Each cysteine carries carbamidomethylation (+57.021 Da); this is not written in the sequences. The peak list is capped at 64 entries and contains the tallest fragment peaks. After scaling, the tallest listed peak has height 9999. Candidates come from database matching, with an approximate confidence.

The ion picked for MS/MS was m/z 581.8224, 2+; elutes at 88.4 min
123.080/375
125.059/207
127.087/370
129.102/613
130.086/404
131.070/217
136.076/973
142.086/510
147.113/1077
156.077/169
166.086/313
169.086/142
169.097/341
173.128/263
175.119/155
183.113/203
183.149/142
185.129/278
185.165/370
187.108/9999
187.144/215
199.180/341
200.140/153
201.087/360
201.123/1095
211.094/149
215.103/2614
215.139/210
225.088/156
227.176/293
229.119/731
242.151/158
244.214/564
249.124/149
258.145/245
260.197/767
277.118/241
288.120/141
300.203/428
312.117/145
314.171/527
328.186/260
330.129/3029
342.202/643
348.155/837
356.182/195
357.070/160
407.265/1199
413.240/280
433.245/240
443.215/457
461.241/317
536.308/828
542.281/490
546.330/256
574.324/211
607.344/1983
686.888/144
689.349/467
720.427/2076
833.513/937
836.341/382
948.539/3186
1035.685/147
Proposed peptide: DVDLLAEFLK
Certainty: 0.99
Other possibilities: -
Calculated mass: 1161.6281 Da
Precursor error: +1.8 ppm
Share of listed intensity explained: 78%
Cleavages seen: 8 of 9
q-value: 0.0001
Source protein: DOP1 N-terminal domain-containing protein (EHI_179920, C4M643)
Organism: Entamoeba histolytica
Order not fixed by the main ion series: D1-V2
Peak assignments:
a2	187.108
y8	948.539
b3	330.129
b2	215.103
y6	720.427
y5	607.344
y3	407.265
int DL-28	201.123
y1	147.113
y7	833.513
int AEF	348.155
y4	536.308
y2	260.197
int DL	229.119
int DLL	342.202
y1-18	129.102
int LAE	314.171
b4	443.215
y1-17	130.086
int AE	201.087
int LL-28	199.180
int LAEF	461.241
int LL	227.176
int DLLA	413.240
int LA	185.129
int VDL	328.186
int EF	277.118
int EF-28	249.124
b3-18	312.117

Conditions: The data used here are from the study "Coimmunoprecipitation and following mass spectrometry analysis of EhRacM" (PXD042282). organism=Entamoeba histolytica HM-1:IMSS. Sample details: strain: HM-1:IMSS; material: trophozoites; genotype: empty vector (pEhEx-HA mock); treatment: DSP crosslinking; medium: BIS medium; extract: anti-HA co-immunoprecipitation eluate. enzyme=trypsin. Measurements were performed with Orbitrap Fusion Lumos as the instrument.